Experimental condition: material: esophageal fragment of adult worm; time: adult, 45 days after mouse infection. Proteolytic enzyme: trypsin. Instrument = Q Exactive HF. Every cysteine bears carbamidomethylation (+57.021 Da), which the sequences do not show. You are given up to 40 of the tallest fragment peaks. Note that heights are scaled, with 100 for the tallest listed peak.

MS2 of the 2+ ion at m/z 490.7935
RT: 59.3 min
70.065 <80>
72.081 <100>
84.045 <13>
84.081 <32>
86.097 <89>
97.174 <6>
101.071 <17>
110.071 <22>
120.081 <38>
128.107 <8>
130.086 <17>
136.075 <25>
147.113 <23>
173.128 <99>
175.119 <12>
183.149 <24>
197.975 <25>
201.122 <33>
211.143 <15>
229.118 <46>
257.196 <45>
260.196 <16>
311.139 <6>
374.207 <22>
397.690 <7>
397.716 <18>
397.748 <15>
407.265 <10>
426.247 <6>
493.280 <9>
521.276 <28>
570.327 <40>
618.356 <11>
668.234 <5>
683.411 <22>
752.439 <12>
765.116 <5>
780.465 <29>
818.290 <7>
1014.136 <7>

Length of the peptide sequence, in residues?
It has 8 residues.

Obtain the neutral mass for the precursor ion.
Multiplying (m/z − 1.00728) by 2 gives a neutral mass of 979.572 Da.

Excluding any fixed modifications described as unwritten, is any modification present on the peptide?
No, nothing to report.

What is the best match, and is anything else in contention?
{"TVPLYFLK": 0.99}

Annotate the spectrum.
70.07 = P immonium; 72.08 = V immonium; 84.08 = K-17 immonium; 86.10 = L/I immonium; 120.08 = F immonium; 130.09 = y(1)-17; 136.08 = Y immonium; 147.11 = y(1); 173.13 = a(2); 183.15 = internal PL-28; 201.12 = b(2); 211.14 = internal PL; 260.20 = y(2); 311.14 = internal YF; 374.21 = internal PLY; 407.27 = y(3); 521.28 = internal PLYF; 570.33 = y(4); 683.41 = y(5); 780.47 = y(6)

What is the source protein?
C2H2-type domain-containing protein (A0A5K4F108), residues 451 to 458.

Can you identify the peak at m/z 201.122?
m/z 201.122: b(2), the first 2 residues (TV), charge 1+.

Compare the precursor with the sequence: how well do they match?
The calculated m/z is 490.7944, so the error is -1.8 ppm.

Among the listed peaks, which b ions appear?
b2.